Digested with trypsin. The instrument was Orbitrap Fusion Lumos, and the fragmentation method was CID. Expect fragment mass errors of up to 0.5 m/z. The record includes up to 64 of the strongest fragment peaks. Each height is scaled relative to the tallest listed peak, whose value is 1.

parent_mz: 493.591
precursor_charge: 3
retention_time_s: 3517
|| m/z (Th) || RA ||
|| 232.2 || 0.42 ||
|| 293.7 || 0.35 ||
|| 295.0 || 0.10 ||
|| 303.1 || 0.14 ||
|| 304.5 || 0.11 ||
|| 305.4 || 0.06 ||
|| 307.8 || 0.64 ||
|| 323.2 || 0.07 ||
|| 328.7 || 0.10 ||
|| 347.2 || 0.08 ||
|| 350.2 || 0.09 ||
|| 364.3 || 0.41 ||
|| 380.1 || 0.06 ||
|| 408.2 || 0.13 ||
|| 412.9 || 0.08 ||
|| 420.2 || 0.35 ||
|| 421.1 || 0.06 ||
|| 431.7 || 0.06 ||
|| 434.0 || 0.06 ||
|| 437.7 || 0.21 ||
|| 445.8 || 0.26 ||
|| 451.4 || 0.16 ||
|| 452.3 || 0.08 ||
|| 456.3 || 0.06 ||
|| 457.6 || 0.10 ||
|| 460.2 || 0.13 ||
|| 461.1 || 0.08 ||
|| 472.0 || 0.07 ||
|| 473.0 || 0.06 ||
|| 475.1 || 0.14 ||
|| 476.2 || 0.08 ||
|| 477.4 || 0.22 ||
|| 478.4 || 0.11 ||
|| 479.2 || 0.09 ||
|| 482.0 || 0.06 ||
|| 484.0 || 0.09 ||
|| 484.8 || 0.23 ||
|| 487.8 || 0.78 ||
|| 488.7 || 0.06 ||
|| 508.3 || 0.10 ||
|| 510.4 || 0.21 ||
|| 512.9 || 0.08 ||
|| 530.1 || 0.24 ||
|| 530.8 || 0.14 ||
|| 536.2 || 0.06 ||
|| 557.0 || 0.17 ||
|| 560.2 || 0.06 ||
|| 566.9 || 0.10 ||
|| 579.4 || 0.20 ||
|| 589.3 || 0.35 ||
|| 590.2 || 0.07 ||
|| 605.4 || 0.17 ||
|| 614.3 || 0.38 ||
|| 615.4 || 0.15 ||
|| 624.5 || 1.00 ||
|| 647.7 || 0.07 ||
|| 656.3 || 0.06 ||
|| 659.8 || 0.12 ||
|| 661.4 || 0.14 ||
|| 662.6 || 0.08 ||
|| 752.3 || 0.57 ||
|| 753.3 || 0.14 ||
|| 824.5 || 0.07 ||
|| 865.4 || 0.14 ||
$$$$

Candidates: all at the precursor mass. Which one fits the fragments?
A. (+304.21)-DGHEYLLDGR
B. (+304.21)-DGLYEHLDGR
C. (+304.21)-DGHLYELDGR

Answer: C
Counting the matched b and y ions gives 12 for A, 11 for B and 17 for C.

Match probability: 99%
Identified fragments: 624.5 = b8 2+ | 487.8 = p-H2O 3+ | 307.8 = b3 2+ | 752.3 = y6 | 232.2 = y2 | 364.3 = b4 2+ | 614.3 = b3 | 589.3 = y5 | 420.2 = b1 | 445.8 = b5 2+ | 530.1 = y9 2+ | 477.4 = b2 | 510.4 = b6 2+ | 615.4 = b3 M+1 | 865.4 = y7 | 753.3 = y6 M+1 | 460.2 = y4 | 566.9 = b7 2+ | 295.0 = y5 2+ | 347.2 = y3 | 590.2 = y5 M+1 | 421.1 = b1 M+1